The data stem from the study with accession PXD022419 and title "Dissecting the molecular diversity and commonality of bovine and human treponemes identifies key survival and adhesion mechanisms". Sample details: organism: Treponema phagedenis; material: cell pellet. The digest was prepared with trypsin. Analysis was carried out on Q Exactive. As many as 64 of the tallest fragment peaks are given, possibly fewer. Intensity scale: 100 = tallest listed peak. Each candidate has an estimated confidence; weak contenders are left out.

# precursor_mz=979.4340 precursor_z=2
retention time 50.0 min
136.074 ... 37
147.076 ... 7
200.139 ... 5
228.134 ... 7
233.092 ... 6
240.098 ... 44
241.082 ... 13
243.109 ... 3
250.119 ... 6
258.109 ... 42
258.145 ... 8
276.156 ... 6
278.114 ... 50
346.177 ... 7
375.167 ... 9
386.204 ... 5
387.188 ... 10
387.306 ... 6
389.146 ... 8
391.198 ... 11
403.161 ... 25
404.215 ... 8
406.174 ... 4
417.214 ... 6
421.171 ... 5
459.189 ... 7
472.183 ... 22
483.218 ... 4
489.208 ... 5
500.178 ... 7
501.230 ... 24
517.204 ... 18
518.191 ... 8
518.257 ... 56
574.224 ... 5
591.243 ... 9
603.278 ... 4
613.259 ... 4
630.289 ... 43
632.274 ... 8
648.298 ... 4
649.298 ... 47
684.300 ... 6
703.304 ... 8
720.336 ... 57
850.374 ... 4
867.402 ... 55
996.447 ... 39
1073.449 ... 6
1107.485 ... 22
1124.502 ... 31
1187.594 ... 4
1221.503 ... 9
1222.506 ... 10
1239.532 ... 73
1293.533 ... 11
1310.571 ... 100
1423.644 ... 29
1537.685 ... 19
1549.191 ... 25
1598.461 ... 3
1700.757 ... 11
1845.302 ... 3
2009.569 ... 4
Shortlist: {"EQYNLAN[+0.9840]QEFAMNQEK": 0.99}
Chemical formula: C83H124N22O31S; Calculated monoisotopic mass: 1956.8524 Da; Precursor error: +0.6 ppm; Share of listed intensity explained: 86%; Bond coverage: 13 of 15; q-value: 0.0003; From protein: Efflux RND transporter periplasmic adaptor subunit (FUT82_12195, A0A0B7GRZ7); Residues: 107-122; Residues the ladder does not order: E1-Q2, E15-K16
Ion assignments: 136.074 -> Imm-Y, 200.139 -> internal NL-CO, 228.134 -> internal NL, 240.098 -> b2-H2O, 241.082 -> b2-NH3, 243.109 -> internal NQ, 250.119 -> internal YN-CO, 258.109 -> b2, 258.145 -> y2-H2O, 276.156 -> y2, 278.114 -> internal YN, 386.204 -> y3-H2O, 387.188 -> y3-NH3, 391.198 -> internal YNL, 403.161 -> b3-H2O, 404.215 -> y3, 406.174 -> internal QYN, 421.171 -> b3, 501.230 -> y4-NH3, 517.204 -> b4-H2O, 518.191 -> b4-NH3, 518.257 -> y4, 630.289 -> b5-H2O, 632.274 -> y5-NH3, 648.298 -> b5, 649.298 -> y5, 703.304 -> y6-NH3, 720.336 -> y6, 850.374 -> y7-NH3, 867.402 -> y7, 996.447 -> y8, 1073.449 -> b9-H2O, 1107.485 -> y9-NH3, 1124.502 -> y9, 1221.503 -> b10-NH3, 1222.506 -> y10-NH3, 1239.532 -> y10, 1293.533 -> y11-NH3, 1310.571 -> y11, 1423.644 -> y12, 1537.685 -> y13, 1700.757 -> y14